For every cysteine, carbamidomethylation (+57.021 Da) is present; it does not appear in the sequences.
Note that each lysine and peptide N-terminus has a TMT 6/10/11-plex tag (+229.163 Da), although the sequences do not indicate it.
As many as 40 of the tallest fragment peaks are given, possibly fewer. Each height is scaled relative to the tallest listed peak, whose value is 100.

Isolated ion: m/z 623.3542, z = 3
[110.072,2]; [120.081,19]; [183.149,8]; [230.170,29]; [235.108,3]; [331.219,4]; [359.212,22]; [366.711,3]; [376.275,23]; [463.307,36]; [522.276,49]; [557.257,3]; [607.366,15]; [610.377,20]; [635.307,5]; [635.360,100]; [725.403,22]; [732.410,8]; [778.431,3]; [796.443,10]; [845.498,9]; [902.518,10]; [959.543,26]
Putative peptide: EYLPIGGLADFSK, 99%
Mass error: -4.8 ppm | Source protein: Aspartate aminotransferase, mitochondrial (got2a, Q7SYK7) | Protein's organism: Danio rerio | Measured neutral mass: 1867.041 Da
Peak assignments:
immonium F 120.081
tag ion 230.170
internal FS 235.108
a1 331.219
b1 359.212
y1 376.275
y2 463.307
b2 522.276
a3 607.366
y3 610.377
b3 635.360
y4 725.403
b4 732.410
y5-H2O 778.431
y5 796.443
b5 845.498
b6 902.518
b7 959.543

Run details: Species of origin: Danio rerio. Sample conditions: material: testis; time: 21 days exposure. The protein sample was treated with trypsin for digestion. The mass spectrometer used for acquisition was Q Exactive.